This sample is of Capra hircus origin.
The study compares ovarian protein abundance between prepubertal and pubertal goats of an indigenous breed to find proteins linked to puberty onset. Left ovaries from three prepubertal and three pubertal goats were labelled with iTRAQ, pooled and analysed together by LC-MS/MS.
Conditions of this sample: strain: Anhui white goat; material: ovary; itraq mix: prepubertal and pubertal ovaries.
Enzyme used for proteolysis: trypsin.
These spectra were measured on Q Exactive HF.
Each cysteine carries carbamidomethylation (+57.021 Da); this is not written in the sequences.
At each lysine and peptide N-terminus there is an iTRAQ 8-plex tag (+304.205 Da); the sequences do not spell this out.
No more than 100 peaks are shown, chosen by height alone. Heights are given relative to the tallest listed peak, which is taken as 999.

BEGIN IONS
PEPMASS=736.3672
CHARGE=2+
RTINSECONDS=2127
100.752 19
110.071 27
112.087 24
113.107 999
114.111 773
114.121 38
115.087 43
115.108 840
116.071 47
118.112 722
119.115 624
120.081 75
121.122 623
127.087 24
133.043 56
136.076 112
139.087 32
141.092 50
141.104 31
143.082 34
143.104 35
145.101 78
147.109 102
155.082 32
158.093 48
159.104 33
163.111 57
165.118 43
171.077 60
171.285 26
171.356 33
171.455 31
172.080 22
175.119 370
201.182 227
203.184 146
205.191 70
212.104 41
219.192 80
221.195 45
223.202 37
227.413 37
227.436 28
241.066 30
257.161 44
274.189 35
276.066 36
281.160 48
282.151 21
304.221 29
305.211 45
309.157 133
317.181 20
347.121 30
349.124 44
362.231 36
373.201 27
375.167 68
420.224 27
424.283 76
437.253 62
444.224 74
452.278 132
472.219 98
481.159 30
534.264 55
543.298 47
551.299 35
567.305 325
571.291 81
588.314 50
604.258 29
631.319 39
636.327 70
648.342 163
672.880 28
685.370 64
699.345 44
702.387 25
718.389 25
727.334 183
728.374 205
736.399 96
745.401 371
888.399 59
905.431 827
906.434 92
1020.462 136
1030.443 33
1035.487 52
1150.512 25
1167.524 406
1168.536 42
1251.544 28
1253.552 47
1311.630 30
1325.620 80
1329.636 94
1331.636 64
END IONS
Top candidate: FDCPPNYVR
Match confidence: almost certain, 99%
Modifications: only the fixed ones; Molecular formula: C59[13C]7H98N17[15N]O18S; Explained intensity: 73%; Bonds covered: 8 of 8; Organism: Capra hircus; Precursor neutral mass: 1470.720 Da
Peak assignments: reporter ion at 113.107; reporter ion at 115.108; y7 at 905.431; reporter ion at 114.111; reporter ion at 118.112; reporter ion at 119.115; reporter ion at 121.122; y6 at 745.401; y1 at 175.119; b2 at 567.305; y6-NH3 at 728.374; b3 at 727.334; y5 at 648.342; y8 at 1020.462; internal PPN at 309.157; b1 at 452.278; Y immonium at 136.076; internal PPNY at 472.219; y7 M+1 at 906.434; internal PPNYV at 571.291; a1 at 424.283; internal PNY at 375.167; y3 at 437.253; y7-NH3 at 888.399; C(cam) immonium at 133.043; y4-NH3 at 534.264; b6 at 1035.487; y1-NH3 at 158.093; intact tag at 305.211; y2-NH3 at 257.161; a3 at 699.345; internal PN at 212.104; y5-NH3 at 631.319; reporter ion at 114.121; internal DC at 276.066; y4 at 551.299; y2 at 274.189; y6²⁺ at 373.201; y3-NH3 at 420.224; R-NH3 immonium at 112.087